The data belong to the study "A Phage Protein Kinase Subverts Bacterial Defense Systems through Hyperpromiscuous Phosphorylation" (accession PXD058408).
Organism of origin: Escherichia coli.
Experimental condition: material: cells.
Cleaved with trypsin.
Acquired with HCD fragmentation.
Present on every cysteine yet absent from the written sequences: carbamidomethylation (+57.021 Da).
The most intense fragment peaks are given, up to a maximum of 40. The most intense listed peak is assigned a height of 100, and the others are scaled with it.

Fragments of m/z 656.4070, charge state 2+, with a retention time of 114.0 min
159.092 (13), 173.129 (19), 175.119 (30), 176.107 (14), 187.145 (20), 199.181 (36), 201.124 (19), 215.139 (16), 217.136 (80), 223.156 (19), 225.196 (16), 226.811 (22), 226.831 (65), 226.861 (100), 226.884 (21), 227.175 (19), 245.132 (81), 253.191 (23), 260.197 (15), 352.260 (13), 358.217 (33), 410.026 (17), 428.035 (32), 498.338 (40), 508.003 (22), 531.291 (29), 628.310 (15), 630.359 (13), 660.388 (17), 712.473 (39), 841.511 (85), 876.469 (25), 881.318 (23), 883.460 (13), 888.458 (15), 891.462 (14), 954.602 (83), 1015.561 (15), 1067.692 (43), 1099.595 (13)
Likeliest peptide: MLIIETLPLLR
Confidence: 0.99
Modifications: none
Chemical formula: C61H110N14O15S
Calculated mass: 1310.7996 Da
Error: -0.1 ppm
Explained intensity: 49%
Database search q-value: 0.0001
Protein: Pantothenate synthetase (panC, Q8X930)
Protein's organism: Escherichia coli
Neutral mass: 1310.799 Da
Order taken from the database: M1-L2, T6-L7, P8-L10
Marked peaks:
175.119: y1
498.338: y4
712.473: y6
841.511: y7
954.602: y8
1067.692: y9
245.132: b2
358.217: b3
217.136: a2
187.145: internal-TL-CO
199.181: internal-LI-CO
215.139: internal-TL
227.175: internal-LI